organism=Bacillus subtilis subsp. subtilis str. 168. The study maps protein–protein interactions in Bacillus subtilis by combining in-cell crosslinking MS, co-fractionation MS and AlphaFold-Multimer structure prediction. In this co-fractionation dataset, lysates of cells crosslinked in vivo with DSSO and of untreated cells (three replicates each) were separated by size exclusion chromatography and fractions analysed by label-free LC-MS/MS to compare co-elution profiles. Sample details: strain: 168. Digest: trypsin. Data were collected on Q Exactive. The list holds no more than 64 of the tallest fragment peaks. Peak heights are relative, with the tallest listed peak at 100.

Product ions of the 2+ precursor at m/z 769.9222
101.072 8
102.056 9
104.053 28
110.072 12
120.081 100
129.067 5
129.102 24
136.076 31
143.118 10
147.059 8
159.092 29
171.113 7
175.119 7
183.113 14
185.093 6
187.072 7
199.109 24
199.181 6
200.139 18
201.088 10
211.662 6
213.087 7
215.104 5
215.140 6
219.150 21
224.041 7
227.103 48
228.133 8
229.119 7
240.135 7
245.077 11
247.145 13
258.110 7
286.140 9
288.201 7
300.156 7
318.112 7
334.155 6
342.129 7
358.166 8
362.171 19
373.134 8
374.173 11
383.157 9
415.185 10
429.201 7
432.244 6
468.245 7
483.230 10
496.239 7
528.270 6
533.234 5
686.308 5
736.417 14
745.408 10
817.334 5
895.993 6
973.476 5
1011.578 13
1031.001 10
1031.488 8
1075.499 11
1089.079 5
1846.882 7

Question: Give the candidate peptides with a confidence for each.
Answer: AVDEIFKPGLFFR
Confidence: 99%

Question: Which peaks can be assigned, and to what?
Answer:
imm. E: 102.056
imm. F: 120.081
a2: 143.118
b2: 171.113
y1: 175.119
b3: 286.140
b4: 415.185
b5: 528.270
y6: 736.417
y8: 1011.578

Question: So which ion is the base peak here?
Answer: The ion observed at m/z 120.081 is imm. F. It represents the immonium ion of phenylalanine.

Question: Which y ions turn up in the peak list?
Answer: y1, y6 and y8.

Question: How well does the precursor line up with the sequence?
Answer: The error is +0.4 ppm relative to the theoretical m/z of 769.9219.

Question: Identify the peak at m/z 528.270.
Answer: At m/z 528.270: b5, corresponding to the first 5 residues (AVDEI), charge 1+.